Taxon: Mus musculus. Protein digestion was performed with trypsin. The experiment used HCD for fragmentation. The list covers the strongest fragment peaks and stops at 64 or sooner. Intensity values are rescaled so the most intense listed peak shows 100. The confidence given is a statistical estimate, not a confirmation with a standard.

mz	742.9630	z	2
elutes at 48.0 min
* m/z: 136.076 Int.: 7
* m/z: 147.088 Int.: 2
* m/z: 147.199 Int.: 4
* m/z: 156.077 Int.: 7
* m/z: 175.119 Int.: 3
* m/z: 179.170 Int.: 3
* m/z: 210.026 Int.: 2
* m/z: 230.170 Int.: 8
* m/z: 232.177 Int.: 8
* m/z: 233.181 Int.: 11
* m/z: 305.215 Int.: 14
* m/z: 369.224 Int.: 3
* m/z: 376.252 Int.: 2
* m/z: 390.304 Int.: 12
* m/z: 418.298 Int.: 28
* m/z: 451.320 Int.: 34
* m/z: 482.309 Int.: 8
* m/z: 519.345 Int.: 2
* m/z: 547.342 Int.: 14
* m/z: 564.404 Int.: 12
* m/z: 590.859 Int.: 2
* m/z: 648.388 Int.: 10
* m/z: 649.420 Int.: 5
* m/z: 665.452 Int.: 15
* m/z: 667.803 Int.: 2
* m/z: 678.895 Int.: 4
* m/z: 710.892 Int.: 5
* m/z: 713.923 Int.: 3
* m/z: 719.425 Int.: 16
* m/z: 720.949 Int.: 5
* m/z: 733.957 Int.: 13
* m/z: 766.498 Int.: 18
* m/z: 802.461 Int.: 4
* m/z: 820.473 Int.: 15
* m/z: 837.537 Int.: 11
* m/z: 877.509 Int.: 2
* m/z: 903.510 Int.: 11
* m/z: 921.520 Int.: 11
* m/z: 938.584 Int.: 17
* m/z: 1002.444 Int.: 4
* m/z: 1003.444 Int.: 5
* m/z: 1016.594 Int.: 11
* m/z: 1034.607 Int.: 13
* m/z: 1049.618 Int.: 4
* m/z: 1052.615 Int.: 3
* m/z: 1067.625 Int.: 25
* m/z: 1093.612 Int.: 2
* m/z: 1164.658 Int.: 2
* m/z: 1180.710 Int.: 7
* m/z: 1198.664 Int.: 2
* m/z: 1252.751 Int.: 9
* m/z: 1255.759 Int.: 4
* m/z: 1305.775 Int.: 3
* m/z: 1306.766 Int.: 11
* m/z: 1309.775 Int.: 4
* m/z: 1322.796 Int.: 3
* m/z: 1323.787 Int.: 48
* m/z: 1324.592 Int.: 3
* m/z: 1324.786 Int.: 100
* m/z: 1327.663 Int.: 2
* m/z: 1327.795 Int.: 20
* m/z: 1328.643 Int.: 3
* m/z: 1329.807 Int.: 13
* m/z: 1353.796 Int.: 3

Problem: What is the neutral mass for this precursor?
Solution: 1483.911 Da, found by subtracting 1.00728 from the m/z and multiplying the difference by 2.

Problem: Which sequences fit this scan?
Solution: {"(+304.21)-IETATTLK(+304.21)": 0.99}

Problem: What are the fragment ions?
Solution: 305.22: intact tag | 390.30: a1 | 418.30: b1 | 451.32: y1 | 519.35: a2 | 547.34: b2 | 564.40: y2 | 648.39: b3 | 665.45: y3 | 719.43: b4 | 733.96: parent-H2O++ | 766.50: y4 | 802.46: b5-H2O | 820.47: b5 | 837.54: y5 | 903.51: b6-H2O | 921.52: b6 | 938.58: y6 | 1016.59: b7-H2O | 1034.61: b7 | 1049.62: y7-H2O | 1067.63: y7

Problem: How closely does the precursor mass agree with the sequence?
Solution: m/z calculated: 742.9626. Resulting error: +0.5 ppm.

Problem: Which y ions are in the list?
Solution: y1, y2, y3, y4, y5, y6 and y7.

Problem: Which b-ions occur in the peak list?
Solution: b1, b2, b3, b4, b5, b6 and b7.